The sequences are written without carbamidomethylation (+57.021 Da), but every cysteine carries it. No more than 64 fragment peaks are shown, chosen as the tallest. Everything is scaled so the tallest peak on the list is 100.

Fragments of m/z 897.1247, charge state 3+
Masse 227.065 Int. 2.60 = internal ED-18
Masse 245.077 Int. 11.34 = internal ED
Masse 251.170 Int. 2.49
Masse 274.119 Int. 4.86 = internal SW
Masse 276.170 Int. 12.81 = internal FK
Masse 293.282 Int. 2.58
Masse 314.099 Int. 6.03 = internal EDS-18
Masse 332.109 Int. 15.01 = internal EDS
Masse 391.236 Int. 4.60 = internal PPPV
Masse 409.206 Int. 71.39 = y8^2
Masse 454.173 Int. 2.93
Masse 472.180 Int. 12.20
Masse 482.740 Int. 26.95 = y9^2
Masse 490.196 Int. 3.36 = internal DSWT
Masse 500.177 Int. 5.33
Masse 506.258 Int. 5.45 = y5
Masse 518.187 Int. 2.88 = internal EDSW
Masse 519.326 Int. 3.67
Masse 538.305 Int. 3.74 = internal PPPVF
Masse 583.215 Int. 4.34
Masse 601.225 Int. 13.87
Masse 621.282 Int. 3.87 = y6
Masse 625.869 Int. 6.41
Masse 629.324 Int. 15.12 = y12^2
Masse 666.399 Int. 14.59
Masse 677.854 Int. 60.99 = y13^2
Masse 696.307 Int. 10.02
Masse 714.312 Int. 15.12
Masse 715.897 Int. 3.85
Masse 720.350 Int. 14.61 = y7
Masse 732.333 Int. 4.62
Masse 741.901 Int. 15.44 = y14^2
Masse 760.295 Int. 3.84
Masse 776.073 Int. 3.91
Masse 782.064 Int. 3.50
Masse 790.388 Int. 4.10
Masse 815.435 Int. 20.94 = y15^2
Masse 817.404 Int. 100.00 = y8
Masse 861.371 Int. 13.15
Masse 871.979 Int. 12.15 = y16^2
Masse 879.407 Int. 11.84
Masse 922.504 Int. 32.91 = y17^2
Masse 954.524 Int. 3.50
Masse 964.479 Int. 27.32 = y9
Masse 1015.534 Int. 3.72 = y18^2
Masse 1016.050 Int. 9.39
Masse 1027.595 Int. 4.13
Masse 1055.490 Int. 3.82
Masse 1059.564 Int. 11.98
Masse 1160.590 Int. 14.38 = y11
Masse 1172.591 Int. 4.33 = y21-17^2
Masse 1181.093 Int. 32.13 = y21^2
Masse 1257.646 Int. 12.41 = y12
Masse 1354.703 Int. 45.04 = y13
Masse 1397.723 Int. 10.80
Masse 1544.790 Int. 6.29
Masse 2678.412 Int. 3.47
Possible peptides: {"(ac)-ASKEDSWTLFKPPPVFPVDNSSAK": "98%"}
Modifications: acetylation on the N-terminus; Elemental formula: C124H185N29O38; Monoisotopic mass: 2688.3435 Da; Share of listed intensity explained: 75%; Cleavages seen: 14 of 23; Observed mass: 2688.352 Da; Residues whose order the peaks leave open: A1-K3, E4-S6, P14-V15, N20-K24

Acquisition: The sample was sourced from Homo sapiens. Conditions of this sample: strain: U2OS; extract: His10-SUMO-2 conjugate purification (denaturing). Precursor fragmentation: HCD.